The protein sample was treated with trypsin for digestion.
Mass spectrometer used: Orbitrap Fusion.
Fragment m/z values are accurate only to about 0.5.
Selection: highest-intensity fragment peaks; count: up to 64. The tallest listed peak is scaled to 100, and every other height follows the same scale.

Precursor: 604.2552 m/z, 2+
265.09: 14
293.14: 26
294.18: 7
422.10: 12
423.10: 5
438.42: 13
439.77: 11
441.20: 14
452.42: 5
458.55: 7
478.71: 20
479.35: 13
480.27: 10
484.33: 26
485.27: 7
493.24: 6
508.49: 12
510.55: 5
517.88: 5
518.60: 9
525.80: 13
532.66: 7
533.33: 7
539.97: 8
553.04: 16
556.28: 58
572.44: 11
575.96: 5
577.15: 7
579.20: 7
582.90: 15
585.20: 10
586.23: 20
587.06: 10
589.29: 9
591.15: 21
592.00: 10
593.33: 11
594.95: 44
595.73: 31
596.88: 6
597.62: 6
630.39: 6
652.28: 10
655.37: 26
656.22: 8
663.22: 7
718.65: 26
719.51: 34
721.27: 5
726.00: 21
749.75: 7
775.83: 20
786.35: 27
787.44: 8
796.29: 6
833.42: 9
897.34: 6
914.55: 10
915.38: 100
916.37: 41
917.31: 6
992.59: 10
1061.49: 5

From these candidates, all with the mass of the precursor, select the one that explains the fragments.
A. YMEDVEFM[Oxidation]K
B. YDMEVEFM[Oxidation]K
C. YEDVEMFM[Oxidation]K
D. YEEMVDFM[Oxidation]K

(D)
Per candidate, the matched b and y ions number 4 for A, 4 for B, 8 for C and 13 for D.

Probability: 99%
Peak assignments:
mz,ion
294.18,y2
441.20,y3
556.28,y4
655.37,y5
786.35,y6
915.38,y7
293.14,b2
422.10,b3
652.28,b5
1061.49,b8
265.09,a2
594.95,parent-H2O 2+
656.22,y5 iso1
787.44,y6 iso1
916.37,y7 iso1